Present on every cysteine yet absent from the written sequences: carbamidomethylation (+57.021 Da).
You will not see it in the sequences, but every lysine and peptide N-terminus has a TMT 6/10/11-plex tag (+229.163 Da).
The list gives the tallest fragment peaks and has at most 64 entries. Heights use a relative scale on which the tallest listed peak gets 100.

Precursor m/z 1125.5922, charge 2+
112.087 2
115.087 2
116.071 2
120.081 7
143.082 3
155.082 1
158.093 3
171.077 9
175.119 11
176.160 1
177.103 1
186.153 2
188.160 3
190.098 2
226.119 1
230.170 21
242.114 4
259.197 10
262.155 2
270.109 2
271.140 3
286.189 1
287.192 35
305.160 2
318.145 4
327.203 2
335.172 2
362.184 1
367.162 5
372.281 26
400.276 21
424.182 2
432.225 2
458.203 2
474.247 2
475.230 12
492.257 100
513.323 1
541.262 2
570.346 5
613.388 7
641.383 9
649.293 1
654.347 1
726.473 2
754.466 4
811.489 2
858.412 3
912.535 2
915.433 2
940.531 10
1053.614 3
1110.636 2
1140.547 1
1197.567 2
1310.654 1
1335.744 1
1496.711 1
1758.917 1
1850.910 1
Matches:
* GLP(+15.99)GALGEIGPQGPPGDP(+15.99)GFR: 75%
Identified fragments: imm(R-NH3) 112.09, imm(F) 120.08, P(+15.99)G-CO internal 143.08, GP internal 155.08, y1-NH3+ 158.09, P(+15.99)G internal 171.08, y1+ 175.12, PQ internal 226.12, cleaved tag 230.17, P(+15.99)GA internal 242.11, a1+ 259.20, PGD internal 270.11, b1+ 287.19, y2-NH3+ 305.16, P(+15.99)GF internal 318.15, y3-NH3+ 362.18, PPGD internal 367.16, a2+ 372.28, b2+ 400.28, y4-H2O+ 474.25, y4-NH3+ 475.23, y4+ 492.26, b3+ 513.32, P(+15.99)GALGE internal 541.26, b4+ 570.35, a5+ 613.39, b5+ 641.38, a6+ 726.47, b6+ 754.47, b7+ 811.49, y8+ 858.41, a8+ 912.54, y9+ 915.43, b8+ 940.53, b9+ 1053.61, b10+ 1110.64, y11+ 1140.55, y12+ 1197.57, y13+ 1310.65, b12+ 1335.74, y15+ 1496.71, b17+ 1758.92, y19+ 1850.91

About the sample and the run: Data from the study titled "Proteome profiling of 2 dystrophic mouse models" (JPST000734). The material is from Mus musculus. Sample details: strain: C57BL/6 background; material: tibialis anterior muscle; health: mixed: healthy and Duchenne muscular dystrophy models; time: 16 weeks of age; multiplexed genotypes: wild type, mdx, mdx52 (3 mice each); fraction: IEF fraction 34. Protease used: trypsin. Which instrument and fragmentation? Q Exactive and HCD.